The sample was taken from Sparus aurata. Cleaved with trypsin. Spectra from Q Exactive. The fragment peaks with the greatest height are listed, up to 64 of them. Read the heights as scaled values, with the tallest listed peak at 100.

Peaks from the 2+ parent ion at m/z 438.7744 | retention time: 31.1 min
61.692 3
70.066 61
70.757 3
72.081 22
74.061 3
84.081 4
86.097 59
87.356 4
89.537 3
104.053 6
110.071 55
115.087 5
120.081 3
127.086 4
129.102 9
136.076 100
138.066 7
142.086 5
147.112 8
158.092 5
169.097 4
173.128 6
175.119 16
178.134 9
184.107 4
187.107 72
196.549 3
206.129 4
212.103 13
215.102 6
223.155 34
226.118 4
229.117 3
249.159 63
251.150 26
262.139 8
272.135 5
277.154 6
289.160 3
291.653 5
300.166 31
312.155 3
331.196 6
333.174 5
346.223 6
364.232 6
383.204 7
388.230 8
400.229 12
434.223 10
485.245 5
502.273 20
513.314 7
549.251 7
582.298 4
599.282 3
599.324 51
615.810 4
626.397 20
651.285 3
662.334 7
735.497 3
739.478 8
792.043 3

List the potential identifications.
HLLLPQR
Match probability: 99%

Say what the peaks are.
70.066: Imm-P, 86.097: Imm-L/I, 110.071: Imm-H, 158.092: y1-NH3, 175.119: y1, 223.155: a2, 251.150: b2, 346.223: b3-H2O, 364.232: b3, 383.204: y3-NH3, 400.229: y3, 513.314: y4, 626.397: y5, 739.478: y6

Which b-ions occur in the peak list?
b2 and b3.

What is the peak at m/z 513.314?
The ion y4 gives the peak at m/z 513.314; it corresponds to the last 4 residues (LPQR), charge 1+.

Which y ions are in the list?
y1, y3, y4, y5 and y6.

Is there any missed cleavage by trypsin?
Zero missed sites.